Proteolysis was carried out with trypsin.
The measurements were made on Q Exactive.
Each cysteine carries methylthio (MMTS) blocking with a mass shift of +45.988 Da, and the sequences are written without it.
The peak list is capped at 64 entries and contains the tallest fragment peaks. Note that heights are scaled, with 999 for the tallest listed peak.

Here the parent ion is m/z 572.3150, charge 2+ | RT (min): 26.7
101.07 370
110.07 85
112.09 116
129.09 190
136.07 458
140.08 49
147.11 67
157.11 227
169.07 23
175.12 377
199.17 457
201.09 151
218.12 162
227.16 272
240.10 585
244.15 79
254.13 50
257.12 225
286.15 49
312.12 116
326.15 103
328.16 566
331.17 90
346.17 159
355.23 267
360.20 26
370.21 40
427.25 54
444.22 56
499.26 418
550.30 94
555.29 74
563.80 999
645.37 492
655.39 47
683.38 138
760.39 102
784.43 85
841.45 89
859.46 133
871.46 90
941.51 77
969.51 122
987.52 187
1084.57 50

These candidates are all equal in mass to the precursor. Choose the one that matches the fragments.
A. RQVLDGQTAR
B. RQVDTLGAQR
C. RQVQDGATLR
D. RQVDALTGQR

D, that is, RQVDALTGQR.

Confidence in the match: very strong, 99%
Identified fragments:
175.12,y1
360.20,y3
645.37,y6
760.39,y7
859.46,y8
987.52,y9
499.26,b4
683.38,b6
784.43,b7
841.45,b8
969.51,b9
157.11,y1-H2O
286.15,y2-NH3
444.22,y4-NH3
655.39,a6
941.51,a9
563.80,parent-NH3(2+)
101.07,imm. Q
112.09,imm. R-NH3